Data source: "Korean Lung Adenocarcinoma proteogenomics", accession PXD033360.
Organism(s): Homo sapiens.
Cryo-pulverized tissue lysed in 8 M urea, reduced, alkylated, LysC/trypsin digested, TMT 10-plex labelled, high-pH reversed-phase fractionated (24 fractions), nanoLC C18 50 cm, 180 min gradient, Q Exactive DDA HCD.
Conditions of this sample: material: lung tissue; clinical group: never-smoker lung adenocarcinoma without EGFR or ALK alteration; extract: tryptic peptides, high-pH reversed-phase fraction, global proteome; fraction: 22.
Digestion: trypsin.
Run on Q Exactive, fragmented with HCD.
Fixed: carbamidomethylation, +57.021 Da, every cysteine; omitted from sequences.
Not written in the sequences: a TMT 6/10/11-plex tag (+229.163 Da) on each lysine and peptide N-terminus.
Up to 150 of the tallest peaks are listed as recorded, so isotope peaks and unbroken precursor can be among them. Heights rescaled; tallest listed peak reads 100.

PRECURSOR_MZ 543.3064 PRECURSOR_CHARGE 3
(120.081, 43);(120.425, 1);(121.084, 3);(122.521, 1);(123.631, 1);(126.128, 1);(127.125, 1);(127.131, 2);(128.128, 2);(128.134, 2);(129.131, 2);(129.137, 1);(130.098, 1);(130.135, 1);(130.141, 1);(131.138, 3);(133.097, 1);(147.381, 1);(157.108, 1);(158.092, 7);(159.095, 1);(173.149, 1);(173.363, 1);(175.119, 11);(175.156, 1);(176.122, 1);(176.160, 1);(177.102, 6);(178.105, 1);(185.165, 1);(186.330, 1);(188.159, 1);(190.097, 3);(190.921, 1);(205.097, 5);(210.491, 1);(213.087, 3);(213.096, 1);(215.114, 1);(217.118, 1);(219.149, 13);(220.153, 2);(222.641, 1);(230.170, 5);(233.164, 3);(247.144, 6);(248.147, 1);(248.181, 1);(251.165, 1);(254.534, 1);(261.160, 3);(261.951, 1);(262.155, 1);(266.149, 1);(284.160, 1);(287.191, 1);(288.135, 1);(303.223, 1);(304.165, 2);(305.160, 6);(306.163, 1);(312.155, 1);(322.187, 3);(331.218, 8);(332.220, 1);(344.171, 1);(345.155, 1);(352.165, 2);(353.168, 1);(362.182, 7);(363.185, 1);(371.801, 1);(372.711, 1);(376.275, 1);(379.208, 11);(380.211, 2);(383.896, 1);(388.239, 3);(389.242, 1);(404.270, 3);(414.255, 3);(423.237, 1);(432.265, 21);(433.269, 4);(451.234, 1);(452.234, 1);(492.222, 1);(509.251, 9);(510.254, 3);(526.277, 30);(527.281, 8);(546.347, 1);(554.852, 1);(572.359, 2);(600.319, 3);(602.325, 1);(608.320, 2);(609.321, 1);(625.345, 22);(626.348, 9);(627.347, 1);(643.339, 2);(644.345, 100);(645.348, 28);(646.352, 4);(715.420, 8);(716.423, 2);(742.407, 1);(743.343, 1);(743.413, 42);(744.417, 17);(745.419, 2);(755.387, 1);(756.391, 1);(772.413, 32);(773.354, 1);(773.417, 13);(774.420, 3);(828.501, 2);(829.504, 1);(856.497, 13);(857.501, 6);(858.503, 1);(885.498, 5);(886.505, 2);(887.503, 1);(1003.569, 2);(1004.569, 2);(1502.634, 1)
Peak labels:
- 175.119: y1
- 322.187: y2
- 379.208: y3
- 526.277: y4
- 625.345: y5
- 772.413: y6
- 885.498: y7
- 331.218: b1
- 432.265: b2
- 644.345: b4
- 743.413: b5
- 856.497: b6
- 1003.569: b7
- 157.108: y1-H2O
- 158.092: y1-NH3
- 305.160: y2-NH3
- 362.182: y3-NH3
- 509.251: y4-NH3
- 608.320: y5-NH3
- 755.387: y6-NH3
- 414.255: b2-H2O
- 303.223: a1
- 404.270: a2
- 715.420: a5
- 828.501: a6
- 177.102: internal FG-CO
- 205.097: internal FG
- 213.087: internal PD
- 219.149: internal FV-CO
- 233.164: internal IF-CO
- 247.144: internal FV
- 261.160: internal IF
- 304.165: internal VFG
- 312.155: internal PDV
- 352.165: internal FGF
- 451.234: internal FVFG
- 120.081: imm(F)
- 230.170: intact tag
- 126.128: reporter
- 127.125: reporter
- 127.131: reporter
- 128.128: reporter
- 128.134: reporter
- 129.131: reporter
- 129.137: reporter
- 130.135: reporter
- 130.141: reporter
- 131.138: reporter
- 121.084: imm(F) 13C
- 159.095: y1-NH3 13C
- 176.122: y1 13C
- 178.105: internal FG-CO 13C
- 220.153: internal FV-CO 13C
- 248.147: internal FV 13C
- 306.163: y2-NH3 13C
- 332.220: b1 13C
- 353.168: internal FGF 13C
- 363.185: y3-NH3 13C
- 380.211: y3 13C
- 433.269: b2 13C
- 452.234: internal FVFG 13C
- 510.254: y4-NH3 13C
- 527.281: y4 13C
- 609.321: y5-NH3 13C
- 626.348: y5 13C
- 627.347: y5 13C2
- 645.348: b4 13C
- 646.352: b4 13C2
- 716.423: a5 13C
- 744.417: b5 13C
- 745.419: b5 13C2
- 773.417: y6 13C
- 774.420: y6 13C2
- 829.504: a6 13C
- 857.501: b6 13C
- 858.503: b6 13C2
- 886.505: y7 13C
- 887.503: y7 13C2
- 1004.569: b7 13C
Best hit: TTPDVIFVFGFR (prob. 0.99)
Mods: only the fixed ones
Formula: C76[13C]4H119N16[15N]O19
Matched intensity: 94%
Cleavages seen: 10 of 11
Source protein: Small ribosomal subunit protein eS24 (RPS24, P62847)
Location: 50-61